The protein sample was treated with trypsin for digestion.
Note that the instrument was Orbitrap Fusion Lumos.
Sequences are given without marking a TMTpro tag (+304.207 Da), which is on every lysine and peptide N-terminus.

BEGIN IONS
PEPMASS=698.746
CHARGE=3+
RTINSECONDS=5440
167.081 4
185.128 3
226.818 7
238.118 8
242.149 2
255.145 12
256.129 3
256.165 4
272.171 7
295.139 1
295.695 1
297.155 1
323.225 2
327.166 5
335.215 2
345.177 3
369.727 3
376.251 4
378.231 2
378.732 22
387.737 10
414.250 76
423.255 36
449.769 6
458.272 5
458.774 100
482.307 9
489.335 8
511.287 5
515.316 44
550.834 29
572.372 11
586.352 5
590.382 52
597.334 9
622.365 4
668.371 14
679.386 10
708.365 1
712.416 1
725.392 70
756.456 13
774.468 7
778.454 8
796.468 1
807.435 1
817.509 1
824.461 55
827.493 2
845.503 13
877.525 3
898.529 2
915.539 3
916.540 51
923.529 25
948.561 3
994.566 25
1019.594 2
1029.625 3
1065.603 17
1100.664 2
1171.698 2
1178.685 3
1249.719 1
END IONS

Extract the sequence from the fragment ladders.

The uncharged mass of the precursor at m/z 698.746 (3+) is 2093.216 Da.

y ions in order from the C-terminus, measured from water plus a proton (19.018):
y2 272.171: +253.153 = a gap, perhaps P + R
y4 482.307: +210.136 = a gap, perhaps L/I + P
y5 597.334: +115.027 = possibly D
y6 668.371: +71.037 = A
y7 725.392: +57.021 = G
y8 824.461: +99.069 = V
y9 923.529: +99.068 = V
y10 994.566: +71.037 = A
y11 1065.603: +71.037 = A
y12 1178.685: +113.082 = L/I
y13 1249.719: +71.034 = A
The last y ion falls 844.50 short of MH+, which corresponds to an unassigned stretch

b ions in order from the N-terminus, measured from a proton (1.007):
b1 376.251: +375.244 = A with the terminal +304.21
b2 489.335: +113.084 = L/I
b3 590.382: +101.047 = T
b5 774.468: +184.086 = a gap, perhaps P + S
b6 845.503: +71.035 = A
b7 916.540: +71.037 = A
b8 1029.625: +113.085 = L/I
b9 1100.664: +71.039 = A
b10 1171.698: +71.034 = A

The steps fix ALT[184.086]AALAAVVGA[115.027][210.136][253.153], where a mass stands for residues that they leave open. L is written for L/I.

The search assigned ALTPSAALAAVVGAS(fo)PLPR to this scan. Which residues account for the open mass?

PS accounts for the 184.086 gap (calc. 184.085).
S(fo) accounts for the 115.027 gap (calc. 115.027).
PL accounts for the 210.136 gap (calc. 210.137).
PR accounts for the 253.153 gap (calc. 253.154).
Its calculated mass is 2093.217 Da, and the precursor gives 2093.216.

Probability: 0.90
Interpreted peaks: {"y2+": 272.171, "y4+": 482.307, "y5+": 597.334, "y6+": 668.371, "y7+": 725.392, "y8+": 824.461, "y9+": 923.529, "y10+": 994.566, "y11+": 1065.603, "y12+": 1178.685, "y13+": 1249.719, "b1+": 376.251, "b2+": 489.335, "b3+": 590.382, "b5+": 774.468, "b6+": 845.503, "b7+": 916.540, "b8+": 1029.625, "b9+": 1100.664, "b10+": 1171.698, "y2-NH3+": 255.145, "y7-NH3+": 708.365, "y8-NH3+": 807.435, "b3-H2O+": 572.372, "b5-H2O+": 756.456, "b6-H2O+": 827.493, "b7-H2O+": 898.529, "a6+": 817.509, "internal-AL": 185.128, "internal-PSA-H2O": 238.118, "internal-AAV": 242.149, "internal-PSA": 256.129, "internal-AAL": 256.165, "internal-PSAA": 327.166, "internal-PSAALA": 511.287}